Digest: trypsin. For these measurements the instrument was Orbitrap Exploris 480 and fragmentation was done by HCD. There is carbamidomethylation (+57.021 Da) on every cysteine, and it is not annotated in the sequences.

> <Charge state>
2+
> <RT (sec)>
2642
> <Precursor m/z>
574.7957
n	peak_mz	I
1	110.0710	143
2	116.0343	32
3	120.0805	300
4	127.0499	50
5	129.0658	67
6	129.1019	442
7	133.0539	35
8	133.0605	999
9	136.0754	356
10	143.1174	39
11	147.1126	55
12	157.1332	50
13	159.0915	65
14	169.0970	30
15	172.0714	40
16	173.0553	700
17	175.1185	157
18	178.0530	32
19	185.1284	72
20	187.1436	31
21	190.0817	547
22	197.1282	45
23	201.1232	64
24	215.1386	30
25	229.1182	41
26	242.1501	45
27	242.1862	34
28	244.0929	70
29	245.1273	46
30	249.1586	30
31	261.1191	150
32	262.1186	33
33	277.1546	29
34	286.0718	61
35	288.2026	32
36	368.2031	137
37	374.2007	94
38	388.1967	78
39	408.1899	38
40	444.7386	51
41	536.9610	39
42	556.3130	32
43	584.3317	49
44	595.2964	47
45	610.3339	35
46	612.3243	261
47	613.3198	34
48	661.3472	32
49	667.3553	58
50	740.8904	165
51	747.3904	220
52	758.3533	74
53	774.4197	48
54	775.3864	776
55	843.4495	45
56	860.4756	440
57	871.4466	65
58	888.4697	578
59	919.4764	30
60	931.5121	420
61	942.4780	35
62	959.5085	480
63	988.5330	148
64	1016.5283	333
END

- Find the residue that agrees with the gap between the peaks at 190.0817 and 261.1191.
  The observed gap, 71.0374, agrees with the residue mass of alanine (A), 71.0371.

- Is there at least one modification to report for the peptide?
  No modification to report.

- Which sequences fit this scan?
  NPRPFYLAGN, almost certain, 99%

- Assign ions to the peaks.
  116.0343  y1-NH3
120.0805  imm F
129.0658  internal-AG
133.0605  y1
136.0754  imm Y
157.1332  internal-LA-CO
172.0714  y2-H2O
173.0553  y2-NH3
185.1284  internal-LA
190.0817  y2
242.1501  internal-LAG
244.0929  y3-NH3
245.1273  internal-PF
249.1586  internal-YL-CO
261.1191  y3
277.1546  internal-YL
368.2031  b3
374.2007  y4
388.1967  b6(2+)
408.1899  internal-PFY
444.7386  b7(2+)
584.3317  a5
595.2964  b5-NH3
612.3243  b5
661.3472  internal-PRPFY
747.3904  a6
758.3533  b6-NH3
775.3864  b6
860.4756  a7
871.4466  b7-NH3
888.4697  b7
931.5121  a8
942.4780  b8-NH3
959.5085  b8
988.5330  a9
1016.5283  b9